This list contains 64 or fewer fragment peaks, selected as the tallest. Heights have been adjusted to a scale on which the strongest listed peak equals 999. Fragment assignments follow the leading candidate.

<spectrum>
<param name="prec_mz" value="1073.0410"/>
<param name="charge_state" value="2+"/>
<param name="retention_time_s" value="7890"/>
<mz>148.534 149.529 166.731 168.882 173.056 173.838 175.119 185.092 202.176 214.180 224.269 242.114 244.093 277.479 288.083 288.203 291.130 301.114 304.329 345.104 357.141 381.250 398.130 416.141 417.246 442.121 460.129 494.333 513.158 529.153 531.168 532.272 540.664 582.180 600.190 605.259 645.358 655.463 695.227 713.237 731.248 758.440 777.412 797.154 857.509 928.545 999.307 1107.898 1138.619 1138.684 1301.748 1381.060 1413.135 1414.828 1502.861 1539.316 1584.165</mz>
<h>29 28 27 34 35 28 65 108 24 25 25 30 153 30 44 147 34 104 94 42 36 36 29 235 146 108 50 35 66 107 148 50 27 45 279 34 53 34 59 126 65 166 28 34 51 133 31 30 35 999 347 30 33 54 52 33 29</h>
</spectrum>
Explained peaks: 175.119 (y_1 +R); 288.203 (y_2 +L); 417.246 (y_3 +E); 532.272 (y_4 +D); 645.358 (y_5 +I); 758.440 (y_6 +L); 857.509 (y_7 +V); 928.545 (y_8 +A); 1138.684 (y_10 +PI); 1301.748 (y_11 +Y); 1414.828 (y_12 +L); 185.092 (b_2 +(ac)-AA); 242.114 (b_3 +G); 357.141 (b_4 +D); 731.248 (b_8); 713.237 (b_8-H2O); 173.056 (internal GD); 244.093 (internal AGD); 288.083 (internal DGD); 301.114 (internal AGDG); 345.104 (internal GDGD); 381.250 (internal PIAV); 494.333 (internal PIAVL)
Peptide candidates:
1. (ac)-AAGDGDDSLYPIAVLIDELR (firm, 99%)
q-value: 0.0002 | Measured neutral mass: 2144.067 Da | Order not fixed by the main ion series: A1-A2, G5-S8, P11-I12

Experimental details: The enzyme used for digestion was trypsin. Instrument: Q Exactive.